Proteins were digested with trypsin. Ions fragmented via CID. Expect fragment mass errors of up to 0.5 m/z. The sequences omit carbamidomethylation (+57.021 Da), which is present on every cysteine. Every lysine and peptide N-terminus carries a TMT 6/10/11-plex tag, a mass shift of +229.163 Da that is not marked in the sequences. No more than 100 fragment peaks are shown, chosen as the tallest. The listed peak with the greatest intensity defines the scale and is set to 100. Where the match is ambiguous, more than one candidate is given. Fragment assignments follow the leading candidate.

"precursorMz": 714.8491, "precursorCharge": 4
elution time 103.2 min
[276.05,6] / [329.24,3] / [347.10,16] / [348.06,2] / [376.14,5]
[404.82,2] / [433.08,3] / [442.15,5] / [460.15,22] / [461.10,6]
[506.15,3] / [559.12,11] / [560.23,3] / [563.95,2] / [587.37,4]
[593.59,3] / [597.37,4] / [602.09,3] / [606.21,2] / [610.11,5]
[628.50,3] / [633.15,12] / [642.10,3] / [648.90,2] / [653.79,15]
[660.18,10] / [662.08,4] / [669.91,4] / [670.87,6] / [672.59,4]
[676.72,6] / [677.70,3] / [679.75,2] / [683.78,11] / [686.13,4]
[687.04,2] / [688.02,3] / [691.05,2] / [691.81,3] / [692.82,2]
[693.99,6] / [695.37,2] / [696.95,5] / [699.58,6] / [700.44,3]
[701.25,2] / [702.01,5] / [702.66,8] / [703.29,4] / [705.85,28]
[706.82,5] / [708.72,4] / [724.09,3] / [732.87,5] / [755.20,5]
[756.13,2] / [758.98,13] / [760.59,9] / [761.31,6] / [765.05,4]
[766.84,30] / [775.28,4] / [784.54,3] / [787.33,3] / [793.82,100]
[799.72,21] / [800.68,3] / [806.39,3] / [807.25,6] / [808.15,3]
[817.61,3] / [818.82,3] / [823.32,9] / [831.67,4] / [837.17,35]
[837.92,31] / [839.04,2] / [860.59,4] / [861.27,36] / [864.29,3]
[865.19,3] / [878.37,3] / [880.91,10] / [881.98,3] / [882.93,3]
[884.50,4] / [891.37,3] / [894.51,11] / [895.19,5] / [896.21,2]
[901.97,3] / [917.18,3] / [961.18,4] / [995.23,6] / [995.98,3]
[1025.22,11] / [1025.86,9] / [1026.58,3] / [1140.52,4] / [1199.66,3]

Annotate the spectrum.
ion	m/z
y2	276.05
y3	347.10
y5	559.12
y6	660.18
y7	807.25
y20³⁺	799.72
b10²⁺	702.66
b11²⁺	758.98
b12²⁺	823.32
b13²⁺	880.91
b15²⁺	1025.22
y4 or b2	460.15
y5+i	560.23
y7+i	808.15

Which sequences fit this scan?
* ETGLSHLCEFIEDCEFTVLATR (confidence 99%)

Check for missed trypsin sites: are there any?
No site was missed.

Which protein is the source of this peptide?
Coatomer subunit gamma-1 (Copg1, Q9QZE5), residues 433 to 454.

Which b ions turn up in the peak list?
b10, b11, b12, b13 and b15.